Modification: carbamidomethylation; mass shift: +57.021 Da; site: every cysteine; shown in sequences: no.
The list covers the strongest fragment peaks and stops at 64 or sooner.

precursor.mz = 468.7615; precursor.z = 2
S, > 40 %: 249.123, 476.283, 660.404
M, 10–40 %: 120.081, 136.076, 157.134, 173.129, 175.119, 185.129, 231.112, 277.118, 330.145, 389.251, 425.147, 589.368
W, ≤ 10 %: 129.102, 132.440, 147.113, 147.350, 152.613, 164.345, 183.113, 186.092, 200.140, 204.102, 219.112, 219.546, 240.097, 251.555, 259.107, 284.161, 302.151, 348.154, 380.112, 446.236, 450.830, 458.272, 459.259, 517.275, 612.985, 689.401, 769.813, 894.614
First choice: EFALSTLR (prob. 0.99)
Modifications: none
Explained intensity: 69%
Bond coverage: 5 of 7
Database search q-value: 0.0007
Protein: Conserved protein (Rv1593c, O06597)
Organism: Mycobacterium tuberculosis
Observed mass: 935.508 Da
Labelled peaks:
| m/z | ion |
|---|---|
| 175.119 | y1+ +R |
| 389.251 | y3+ +TL |
| 476.283 | y4+ +S |
| 589.368 | y5+ +L |
| 660.404 | y6+ +A |
| 277.118 | b2+ +EF |
| 348.154 | b3+ +A |
| 458.272 | y4-H2O+ |
| 459.259 | y4-NH3+ |
| 259.107 | b2-H2O+ |
| 330.145 | b3-H2O+ |
| 249.123 | a2+ |
| 157.134 | int(AL-CO) |
| 185.129 | int(AL) |
| 219.112 | int(FA) |
| 120.081 | imm F |

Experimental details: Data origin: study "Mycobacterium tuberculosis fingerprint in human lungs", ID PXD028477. Species in the dataset: Homo sapiens and Mycobacterium tuberculosis H37Rv. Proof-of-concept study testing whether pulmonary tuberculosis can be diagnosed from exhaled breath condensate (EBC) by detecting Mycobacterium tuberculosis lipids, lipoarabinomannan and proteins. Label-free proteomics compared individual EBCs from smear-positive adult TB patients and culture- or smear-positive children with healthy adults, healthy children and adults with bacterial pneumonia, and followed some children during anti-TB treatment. EBC lyophilised; 35 µg protein in 5% SDS, TCEP/chloroacetamide, S-Trap trypsin digestion; nanoLC C18 50 cm, 60 min gradient, Q Exactive HF-X DDA top12 HCD; Mascot search against human and M. tuberculosis H37Rv. Sample conditions: material: exhaled breath condensate; extract: total protein, trypsin digest. Proteins were cut into peptides with trypsin. The instrument in this experiment was Q Exactive HF-X.